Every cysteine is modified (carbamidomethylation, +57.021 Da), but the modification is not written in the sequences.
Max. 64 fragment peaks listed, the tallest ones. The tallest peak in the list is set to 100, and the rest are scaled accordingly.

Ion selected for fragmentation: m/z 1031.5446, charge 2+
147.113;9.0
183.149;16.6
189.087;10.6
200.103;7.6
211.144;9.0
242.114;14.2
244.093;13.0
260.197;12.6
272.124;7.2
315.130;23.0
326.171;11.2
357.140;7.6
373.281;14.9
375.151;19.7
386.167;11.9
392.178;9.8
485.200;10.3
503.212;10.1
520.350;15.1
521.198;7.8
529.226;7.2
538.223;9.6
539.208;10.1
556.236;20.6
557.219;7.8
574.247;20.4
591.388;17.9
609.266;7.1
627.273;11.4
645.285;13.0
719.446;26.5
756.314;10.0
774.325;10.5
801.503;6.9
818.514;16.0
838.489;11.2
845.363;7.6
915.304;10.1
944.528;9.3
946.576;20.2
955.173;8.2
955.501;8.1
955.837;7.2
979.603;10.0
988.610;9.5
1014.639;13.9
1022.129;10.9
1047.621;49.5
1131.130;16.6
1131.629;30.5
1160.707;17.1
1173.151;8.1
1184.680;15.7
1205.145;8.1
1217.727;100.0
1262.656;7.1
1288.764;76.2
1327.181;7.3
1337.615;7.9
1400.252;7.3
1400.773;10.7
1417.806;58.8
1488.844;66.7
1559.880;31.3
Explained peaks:
  147.11 y1
  260.20 y2
  373.28 y3
  520.35 y4
  591.39 y5
  719.45 y6
  818.51 y7
  946.58 y8
  1047.62 y9
  1160.71 y10
  1217.73 y11
  1288.76 y12
  1417.81 y13
  1488.84 y14
  1559.88 y15
  189.09 b2
  375.15 b4
  503.21 b5
  574.25 b6
  645.29 b7
  774.33 b8
  845.36 b9
  1400.77 y13-NH3
  242.11 b3-H2O
  357.14 b4-H2O
  485.20 b5-H2O
  556.24 b6-H2O
  557.22 b6-NH3
  627.27 b7-H2O
  756.31 b8-H2O
  200.10 int(QA)
  244.09 int(DQ)
  272.12 int(AAE)
  315.13 int(ADQ)
  386.17 int(ADQA)
Match: STADQAAEAGLTQVQAFLLK 0.99
Modifications: none | Formula: C90H148N24O31 | Precursor error: +0.2 ppm | Cleavages seen: 17 of 19 | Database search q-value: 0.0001 | Organism: Synechocystis sp. | Precursor neutral mass: 2061.075 Da | Order not shown by the fragments: S1-T2, A3-D4

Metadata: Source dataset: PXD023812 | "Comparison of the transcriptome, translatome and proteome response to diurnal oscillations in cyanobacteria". In terms of species, the sample is from Synechocystis sp. PCC 6803 substr. GT-I. Proteins were cut into peptides with trypsin. Fragmentation: HCD; instrument: Q Exactive HF.